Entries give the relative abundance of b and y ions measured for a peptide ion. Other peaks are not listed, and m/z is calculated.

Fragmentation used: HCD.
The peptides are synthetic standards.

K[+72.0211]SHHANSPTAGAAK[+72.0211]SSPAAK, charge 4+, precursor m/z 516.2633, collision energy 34
147.113 124 y(1)+
218.150 135 y(2)+
288.155 53 b(2)+
289.187 60 y(3)+
374.180 28 b(6)++
380.714 178 y(7)++
386.240 486 y(4)+
416.232 90 y(8)++
417.696 201 b(7)++
425.214 42 b(3)+
466.223 59 b(8)++
473.272 224 y(5)+
516.747 193 b(9)++
552.265 164 b(10)++
560.304 999 y(6)+
562.273 46 b(4)+
580.776 943 b(11)++
616.294 332 b(12)++
633.310 58 b(5)+
651.813 120 b(13)++
747.353 85 b(6)+
760.420 321 y(7)+
831.457 176 y(8)+
834.385 235 b(7)+
959.516 26 y(10)+
1032.486 47 b(9)+
1231.581 29 b(12)+

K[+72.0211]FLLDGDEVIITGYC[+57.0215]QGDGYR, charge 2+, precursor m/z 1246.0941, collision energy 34
175.119 439 y(1)+
348.192 724 b(2)+
395.204 999 y(3)+
461.276 939 b(3)+

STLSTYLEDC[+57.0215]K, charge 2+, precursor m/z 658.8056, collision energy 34
147.113 206 y(1)+
189.087 439 b(2)+
302.171 103 b(3)+
307.143 843 y(2)+
389.203 41 b(4)+
422.170 407 y(3)+
551.213 482 y(4)+
664.297 526 y(5)+
827.360 485 y(6)+
928.408 463 y(7)+
1015.440 999 y(8)+
1128.524 355 y(9)+